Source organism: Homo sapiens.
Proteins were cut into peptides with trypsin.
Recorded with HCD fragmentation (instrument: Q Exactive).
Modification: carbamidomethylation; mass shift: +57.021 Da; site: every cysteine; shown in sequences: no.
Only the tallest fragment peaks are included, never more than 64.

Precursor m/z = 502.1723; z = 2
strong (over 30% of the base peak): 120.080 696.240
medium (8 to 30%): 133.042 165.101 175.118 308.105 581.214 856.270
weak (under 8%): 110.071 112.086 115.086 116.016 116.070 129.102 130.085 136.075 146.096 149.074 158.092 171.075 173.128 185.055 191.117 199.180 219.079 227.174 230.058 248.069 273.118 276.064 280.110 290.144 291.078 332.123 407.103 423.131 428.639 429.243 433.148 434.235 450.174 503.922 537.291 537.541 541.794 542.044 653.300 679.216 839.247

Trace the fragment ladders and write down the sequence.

Taking the precursor at m/z 502.1723 with its charge of 2+, we get a neutral mass of 1002.330 Da.

The y ions, taken from the C-terminus, build up from water plus a proton (19.018):
y1 175.118: +156.100 = R
y2 290.144: +115.026 = D
y3 450.174: +160.030 = C(+57.02)
y4 581.214: +131.040 = M
y5 696.240: +115.026 = D
y6 856.270: +160.030 = C(+57.02)
Delta (MH+ - last y): 147.07 = F

b ladder as read from the N-terminus, with a proton (1.007) as the base:
b2 308.105: +307.098 = a gap that may be C(+57.02) + F (this step gives no order)
b3 423.131: +115.026 = D

The spectrum matches FCDMCDR, whose calculated mass is 1002.336 Da.

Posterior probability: 0.99
Annotated peaks: 120.08 -> immonium F | 696.24 -> y_5 | 856.27 -> y_6 | 581.21 -> y_4 | 175.12 -> y_1 | 308.11 -> b_2 | 133.04 -> immonium C(cam) | 276.06 -> int(CD) | 450.17 -> y_3 | 428.64 -> y_6^2+ | 423.13 -> b_3 | 280.11 -> a_2 | 158.09 -> y_1-17 | 433.15 -> y_3-17 | 290.14 -> y_2 | 407.10 -> int(CDM) | 112.09 -> immonium R-17 | 273.12 -> y_2-17 | 839.25 -> y_6-17 | 679.22 -> y_5-17 | 248.07 -> int(CD-28)